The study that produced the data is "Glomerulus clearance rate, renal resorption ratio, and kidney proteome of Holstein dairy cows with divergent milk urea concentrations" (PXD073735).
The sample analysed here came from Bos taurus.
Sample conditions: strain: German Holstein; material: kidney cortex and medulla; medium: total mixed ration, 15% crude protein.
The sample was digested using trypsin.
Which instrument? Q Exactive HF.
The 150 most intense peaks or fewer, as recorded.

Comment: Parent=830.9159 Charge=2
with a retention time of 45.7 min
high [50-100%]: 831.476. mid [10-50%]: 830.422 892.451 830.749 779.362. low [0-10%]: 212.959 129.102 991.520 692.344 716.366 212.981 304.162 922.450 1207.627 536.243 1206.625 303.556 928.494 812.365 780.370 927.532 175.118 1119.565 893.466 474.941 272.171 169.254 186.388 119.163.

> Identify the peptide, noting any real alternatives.
TAGPQSQVLSGVVM[Oxidation]DR
Certainty: 0.99

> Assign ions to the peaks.
892.451,y8
779.362,y7
991.520,y9
692.344,y6
716.366,y13++
1207.627,b13-NH3
536.243,y4
1206.625,y11
780.370,y7 M+1
175.118,y1
1119.565,y10

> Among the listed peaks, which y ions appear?
y1, y4, y6, y7, y8, y9, y10, y11 and y13.

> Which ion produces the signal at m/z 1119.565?
Ion: y10. m/z: 1119.565. Corresponds to the last 10 residues (QVLSGVVMDR), charge 1+.